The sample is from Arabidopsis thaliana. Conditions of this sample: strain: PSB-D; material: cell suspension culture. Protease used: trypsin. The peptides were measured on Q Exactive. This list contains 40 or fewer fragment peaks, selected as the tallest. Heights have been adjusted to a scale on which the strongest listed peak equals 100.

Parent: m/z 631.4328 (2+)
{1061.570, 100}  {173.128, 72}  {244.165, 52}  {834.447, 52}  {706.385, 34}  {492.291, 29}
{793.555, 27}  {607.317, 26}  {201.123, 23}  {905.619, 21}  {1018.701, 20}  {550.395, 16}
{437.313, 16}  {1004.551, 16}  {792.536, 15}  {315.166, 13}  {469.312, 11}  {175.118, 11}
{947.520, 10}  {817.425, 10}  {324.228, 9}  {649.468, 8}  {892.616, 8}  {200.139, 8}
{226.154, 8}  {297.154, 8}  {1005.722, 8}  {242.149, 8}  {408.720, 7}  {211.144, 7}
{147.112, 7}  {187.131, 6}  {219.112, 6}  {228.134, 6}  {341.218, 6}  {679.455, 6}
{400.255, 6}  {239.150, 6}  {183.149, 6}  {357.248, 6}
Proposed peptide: KQLVPLLLIPK - 99%
Formula: C62H112N14O13
Precursor error: -1.8 ppm
Bonds covered: 8 of 10
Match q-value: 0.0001
Order taken from the database: K1-Q2, P5-L6
Peak assignments: y2 at 244.165, y7 at 793.555, b8 at 905.619, b9 at 1018.701, internal PLLLI at 550.395, internal PLLL at 437.313, b7 at 792.536, b4 at 469.312, internal PLL at 324.228, y8 at 892.616, y2-H2O at 226.154, y9 at 1005.722, y1 at 147.112, internal QLV at 341.218, b6 at 679.455, b2-H2O at 239.150, y3 at 357.248
Probable second peptide in the scan: SIGGIQVDGLFR [z=2] - y1 at 175.118, b2 at 201.123, b4 at 315.166, y4 at 492.291, y5 at 607.317, y6 at 706.385, y7 at 834.447, y9 at 1004.551, y10 at 1061.570